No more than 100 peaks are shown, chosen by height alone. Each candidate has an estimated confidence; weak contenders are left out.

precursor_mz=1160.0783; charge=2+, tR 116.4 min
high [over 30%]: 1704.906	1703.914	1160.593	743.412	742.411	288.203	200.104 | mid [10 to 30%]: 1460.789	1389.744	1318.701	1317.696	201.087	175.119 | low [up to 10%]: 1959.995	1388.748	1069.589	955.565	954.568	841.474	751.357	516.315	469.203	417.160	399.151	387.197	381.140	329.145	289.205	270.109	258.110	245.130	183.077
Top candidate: AQESAEPFAATFDLVPEIDIR 99%
Intensity explained: 69%; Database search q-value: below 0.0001; Measured neutral mass: 2318.142 Da
Peaks accounted for:
m/z 175.119: y1
m/z 288.203: y2
m/z 516.315: y4
m/z 742.411: y6
m/z 841.474: y7
m/z 954.568: y8
m/z 1069.589: y9
m/z 1317.696: y11
m/z 1388.748: y12
m/z 1703.914: y15
m/z 200.104: b2
m/z 329.145: b3
m/z 183.077: b2-NH3
m/z 399.151: b4-NH3
m/z 469.203: b5-H2O
m/z 201.087: internal AE
m/z 245.130: internal PF
m/z 258.110: internal QE
m/z 417.160: internal ESAE
m/z 289.205: y2 iso1
m/z 743.412: y6 iso1
m/z 955.565: y8 iso1
m/z 1318.701: y11 iso1

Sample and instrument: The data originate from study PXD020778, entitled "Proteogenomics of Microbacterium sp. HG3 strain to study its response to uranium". The sample analysed here came from Microbacterium sp. Sample conditions: strain: HG3. Protein cleavage by trypsin. The mass spectrometer was Q Exactive HF.